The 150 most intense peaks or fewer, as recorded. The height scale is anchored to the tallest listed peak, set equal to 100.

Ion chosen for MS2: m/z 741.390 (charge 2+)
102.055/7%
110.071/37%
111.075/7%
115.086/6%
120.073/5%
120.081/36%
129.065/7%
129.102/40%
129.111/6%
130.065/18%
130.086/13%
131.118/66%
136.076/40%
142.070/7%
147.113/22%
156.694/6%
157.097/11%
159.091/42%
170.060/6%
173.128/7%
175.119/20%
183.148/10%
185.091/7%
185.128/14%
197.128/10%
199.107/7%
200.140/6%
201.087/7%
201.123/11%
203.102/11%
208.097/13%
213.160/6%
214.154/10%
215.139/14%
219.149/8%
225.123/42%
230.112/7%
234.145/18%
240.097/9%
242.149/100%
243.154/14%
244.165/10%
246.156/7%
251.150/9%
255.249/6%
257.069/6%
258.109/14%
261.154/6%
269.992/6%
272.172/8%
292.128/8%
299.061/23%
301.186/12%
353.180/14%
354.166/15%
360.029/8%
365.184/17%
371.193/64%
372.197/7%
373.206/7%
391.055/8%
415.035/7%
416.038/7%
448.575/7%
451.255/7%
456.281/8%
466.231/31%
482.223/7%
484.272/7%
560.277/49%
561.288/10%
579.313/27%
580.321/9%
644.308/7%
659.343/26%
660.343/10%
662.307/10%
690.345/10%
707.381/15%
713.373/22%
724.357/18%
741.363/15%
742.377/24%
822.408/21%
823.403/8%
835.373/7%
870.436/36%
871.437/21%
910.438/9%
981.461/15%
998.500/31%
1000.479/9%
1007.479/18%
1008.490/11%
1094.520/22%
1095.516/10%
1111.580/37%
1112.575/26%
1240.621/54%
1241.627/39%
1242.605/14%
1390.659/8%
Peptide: LQELQYQLTMSK, confident, 99%
Modifications: none
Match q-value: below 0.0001
Order taken from the database: L1-Q2, Y6-Q7
Ions assigned:
102.055 Imm-E
129.102 y1-H2O
130.086 y1-NH3
136.076 Imm-Y
147.113 y1
197.128 internal LT-H2O
214.154 a2
215.139 internal LT
225.123 b2-NH3
230.112 internal QE-CO
234.145 y2
240.097 internal QE-H2O
242.149 b2
243.154 b2 isotope
258.109 internal QE
292.128 internal QY
353.180 b3-H2O
354.166 b3-NH3
365.184 y3
371.193 b3
372.197 b3 isotope
456.281 a4
466.231 y4
484.272 b4
579.313 y5
580.321 y5 isotope
690.345 y6-NH3
870.436 y7
871.437 y7 isotope
981.461 y8-NH3
998.500 y8
1111.580 y9
1112.575 y9 isotope
1240.621 y10
1241.627 y10 isotope

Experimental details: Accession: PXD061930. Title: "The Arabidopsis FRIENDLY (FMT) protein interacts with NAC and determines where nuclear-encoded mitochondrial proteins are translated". In terms of species, the sample is from Arabidopsis thaliana. Sample conditions: material: seedlings; time: 8 days growth, 6 h biotin labelling; medium: liquid medium; extract: streptavidin-purified biotinylated proteins, on-bead trypsin digest. Proteolytic enzyme: trypsin. Data were collected on Q Exactive Plus.